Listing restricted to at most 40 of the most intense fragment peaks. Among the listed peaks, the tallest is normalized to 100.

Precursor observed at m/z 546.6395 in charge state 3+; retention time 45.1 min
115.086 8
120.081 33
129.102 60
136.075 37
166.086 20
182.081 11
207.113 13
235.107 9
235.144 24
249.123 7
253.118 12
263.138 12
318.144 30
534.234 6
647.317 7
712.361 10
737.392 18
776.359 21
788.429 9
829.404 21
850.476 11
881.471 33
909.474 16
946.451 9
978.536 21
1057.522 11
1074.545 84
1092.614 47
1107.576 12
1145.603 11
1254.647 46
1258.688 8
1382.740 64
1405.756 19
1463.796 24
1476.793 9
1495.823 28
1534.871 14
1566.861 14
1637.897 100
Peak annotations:
737.392 → y6
850.476 → y7
978.536 → y9
1107.576 → y10
1254.647 → y11
1382.740 → y12
1495.823 → y13
1566.861 → y14
788.429 → b8
1463.796 → b13
115.086 → a2
1637.897 → precursor
120.081 → imm F
136.075 → imm Y
Proposed sequence: AAIKFEGAIYRKDVG (very high, 99%)
Elemental formula: C75H120N20O21 | Theoretical neutral mass: 1636.8937 Da | Error: +1.8 ppm | Explained intensity: 45% | Protein's organism: Homo sapiens | Stretches of unproven order: G7-A8, Y10-D13, V14-G15

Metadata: Species in the dataset: Homo sapiens and Human immunodeficiency virus 1. Sample details: strain: CD4.221-C*12:02; material: B lymphoblastoid cells; treatment: HIV-1 NL4-3 infection; genotype: virus wild type; time: 3 days post infection; extract: HLA class I peptides (W6/32 immunoprecipitation); fraction: odd fraction pool. The samples were not digested with a protease. Instrument = Q Exactive HF.